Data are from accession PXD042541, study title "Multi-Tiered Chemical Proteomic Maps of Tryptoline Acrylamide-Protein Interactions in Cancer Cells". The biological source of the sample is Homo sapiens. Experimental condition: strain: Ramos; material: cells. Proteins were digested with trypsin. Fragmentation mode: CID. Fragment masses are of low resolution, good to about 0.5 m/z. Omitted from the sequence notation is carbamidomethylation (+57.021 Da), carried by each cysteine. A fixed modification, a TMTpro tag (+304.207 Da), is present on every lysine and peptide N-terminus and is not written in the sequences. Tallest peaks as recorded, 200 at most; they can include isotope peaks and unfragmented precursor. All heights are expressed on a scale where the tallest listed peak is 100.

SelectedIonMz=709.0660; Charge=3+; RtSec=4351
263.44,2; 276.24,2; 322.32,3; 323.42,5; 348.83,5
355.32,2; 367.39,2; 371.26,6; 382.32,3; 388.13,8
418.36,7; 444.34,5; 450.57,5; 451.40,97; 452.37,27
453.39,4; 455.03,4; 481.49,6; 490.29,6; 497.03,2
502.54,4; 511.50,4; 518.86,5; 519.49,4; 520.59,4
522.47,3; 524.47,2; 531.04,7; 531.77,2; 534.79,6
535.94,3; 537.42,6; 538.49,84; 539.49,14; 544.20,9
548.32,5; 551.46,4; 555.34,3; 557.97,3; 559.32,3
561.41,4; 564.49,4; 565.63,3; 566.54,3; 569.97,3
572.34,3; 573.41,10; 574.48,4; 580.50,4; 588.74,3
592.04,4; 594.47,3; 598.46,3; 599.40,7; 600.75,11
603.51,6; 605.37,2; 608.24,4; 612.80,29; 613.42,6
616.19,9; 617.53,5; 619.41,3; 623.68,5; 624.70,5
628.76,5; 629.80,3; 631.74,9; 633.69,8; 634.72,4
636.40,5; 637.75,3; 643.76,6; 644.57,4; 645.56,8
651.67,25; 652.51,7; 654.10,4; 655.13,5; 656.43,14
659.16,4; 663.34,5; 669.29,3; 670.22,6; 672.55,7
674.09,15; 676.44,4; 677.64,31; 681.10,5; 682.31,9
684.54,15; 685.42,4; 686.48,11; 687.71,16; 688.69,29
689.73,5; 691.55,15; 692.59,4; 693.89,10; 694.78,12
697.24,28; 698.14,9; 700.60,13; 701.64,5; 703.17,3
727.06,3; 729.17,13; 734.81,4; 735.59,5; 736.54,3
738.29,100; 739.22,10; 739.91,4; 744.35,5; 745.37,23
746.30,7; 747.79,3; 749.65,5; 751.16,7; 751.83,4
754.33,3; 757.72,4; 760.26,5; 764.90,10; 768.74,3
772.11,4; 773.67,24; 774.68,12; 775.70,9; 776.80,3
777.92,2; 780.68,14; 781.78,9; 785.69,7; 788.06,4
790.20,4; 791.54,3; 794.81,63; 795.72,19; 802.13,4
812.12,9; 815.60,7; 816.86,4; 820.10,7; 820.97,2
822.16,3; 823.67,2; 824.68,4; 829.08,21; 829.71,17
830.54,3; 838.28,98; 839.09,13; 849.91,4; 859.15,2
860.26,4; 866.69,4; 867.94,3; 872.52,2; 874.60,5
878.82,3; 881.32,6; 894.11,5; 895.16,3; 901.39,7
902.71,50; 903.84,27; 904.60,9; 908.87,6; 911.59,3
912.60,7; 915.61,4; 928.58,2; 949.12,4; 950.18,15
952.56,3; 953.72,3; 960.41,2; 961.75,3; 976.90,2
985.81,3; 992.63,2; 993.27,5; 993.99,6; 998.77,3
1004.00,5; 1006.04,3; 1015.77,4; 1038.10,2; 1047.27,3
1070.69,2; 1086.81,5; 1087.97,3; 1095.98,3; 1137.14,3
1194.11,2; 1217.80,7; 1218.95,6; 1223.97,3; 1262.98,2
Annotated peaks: y1 451.40, y1 isotope 452.37, y2 538.49, y2 isotope 539.49, b7^2 544.20, b8-H2O^2 600.75, y8^2 612.80, b3 645.56, y3 651.67, y3 isotope 652.51, b10-H2O^2 729.17, b10^2 738.29, y4 780.68, b11^2 794.81, b12-H2O^2 829.08, b12^2 838.28, b5 902.71, b5 isotope 903.84, b7 1086.81, b7 isotope 1087.97, b8 1217.80, b8 isotope 1218.95
Peptide candidates:
1) LQVEQPSMQELSK	99%
Modified residues: only the fixed ones
Chemical formula: C80[13C]14H159N19[15N]4O29S
Monoisotopic mass: 2124.1746 Da
Mass error: +0.7 ppm
Explained intensity: 41%
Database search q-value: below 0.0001
Residues the ladder does not order: L1-V3, E4-Q5, P6-S7